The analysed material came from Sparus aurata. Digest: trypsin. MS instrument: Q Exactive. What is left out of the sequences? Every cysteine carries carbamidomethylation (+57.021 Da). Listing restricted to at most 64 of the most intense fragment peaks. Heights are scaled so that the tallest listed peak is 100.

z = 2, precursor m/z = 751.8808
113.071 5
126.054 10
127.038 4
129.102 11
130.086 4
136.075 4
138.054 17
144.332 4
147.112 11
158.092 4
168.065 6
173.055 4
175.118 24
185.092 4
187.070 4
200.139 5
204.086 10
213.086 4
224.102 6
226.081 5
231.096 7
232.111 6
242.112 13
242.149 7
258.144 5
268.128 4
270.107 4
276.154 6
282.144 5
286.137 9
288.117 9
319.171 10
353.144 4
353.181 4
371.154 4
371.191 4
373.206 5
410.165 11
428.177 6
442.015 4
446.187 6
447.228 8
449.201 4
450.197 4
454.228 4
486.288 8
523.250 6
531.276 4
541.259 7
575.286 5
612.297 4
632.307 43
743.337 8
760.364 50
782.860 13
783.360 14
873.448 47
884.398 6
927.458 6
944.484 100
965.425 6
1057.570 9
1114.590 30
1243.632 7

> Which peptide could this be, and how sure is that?
ASTEGIAIQGQQGSR
Confidence: almost certain

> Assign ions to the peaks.
944.484 -> y9, 760.364 -> y7, 873.448 -> y8, 632.307 -> y6, 1114.590 -> y11, 175.118 -> y1, 242.112 -> b3-18, 319.171 -> y3, 288.117 -> internal TEG, 1057.570 -> y10, 447.228 -> y4, 743.337 -> y7-17, 541.259 -> b6-18, 242.149 -> internal IQ, 231.096 -> internal TE, 1243.632 -> y12, 428.177 -> b5-18, 446.187 -> b5, 927.458 -> y9-17, 575.286 -> y5, 158.092 -> y1-17, 612.297 -> b7-18, 371.154 -> b4-18, 213.086 -> internal TE-18, 270.107 -> internal TEG-18, 187.070 -> internal EG, 371.191 -> internal EGIA

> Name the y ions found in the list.
y1, y3, y4, y5, y6, y7, y8, y9, y10, y11 and y12.

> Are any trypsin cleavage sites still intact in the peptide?
None were missed.

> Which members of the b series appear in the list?
b5.